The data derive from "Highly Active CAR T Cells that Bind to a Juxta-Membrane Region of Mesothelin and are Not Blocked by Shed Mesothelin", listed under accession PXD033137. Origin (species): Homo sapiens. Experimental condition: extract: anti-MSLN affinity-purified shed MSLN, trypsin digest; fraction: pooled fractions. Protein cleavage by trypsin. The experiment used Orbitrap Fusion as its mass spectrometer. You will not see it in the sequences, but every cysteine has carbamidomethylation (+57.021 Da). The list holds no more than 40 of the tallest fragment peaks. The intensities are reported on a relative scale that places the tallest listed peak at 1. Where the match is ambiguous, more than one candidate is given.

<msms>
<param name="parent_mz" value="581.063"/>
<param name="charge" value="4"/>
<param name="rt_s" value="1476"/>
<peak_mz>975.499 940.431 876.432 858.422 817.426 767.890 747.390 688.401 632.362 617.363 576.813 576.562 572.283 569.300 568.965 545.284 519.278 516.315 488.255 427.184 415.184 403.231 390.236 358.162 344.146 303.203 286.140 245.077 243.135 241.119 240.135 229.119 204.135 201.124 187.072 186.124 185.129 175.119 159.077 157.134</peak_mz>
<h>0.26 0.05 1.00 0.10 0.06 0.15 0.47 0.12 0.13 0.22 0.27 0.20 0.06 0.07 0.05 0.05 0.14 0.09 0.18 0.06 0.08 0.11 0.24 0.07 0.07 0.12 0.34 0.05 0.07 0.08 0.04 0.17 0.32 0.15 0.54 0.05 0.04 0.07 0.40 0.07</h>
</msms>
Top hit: ALLEVNKGHEMSPQVATLIDR
Confidence: strong
Molecular formula: C100H169N29O32S | Calculated monoisotopic mass: 2320.2209 Da | Share of listed intensity explained: 23% | Cleavages seen: 7 of 20 | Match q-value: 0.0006 | Measured neutral mass: 2320.223 Da
Peak annotations:
* 157.134 = a2
* 175.119 = y1
* 185.129 = b2
* 403.231 = y3
* 516.315 = y4
* 545.284 = b15^3+
* 568.965 = b16^3+
* 569.300 = b16^3+ isotope
* 576.562 = precursor-H2O^4+
* 576.813 = precursor-NH3^4+
* 617.363 = y5
* 688.401 = y6
* 767.890 = b14^2+
* 817.426 = b15^2+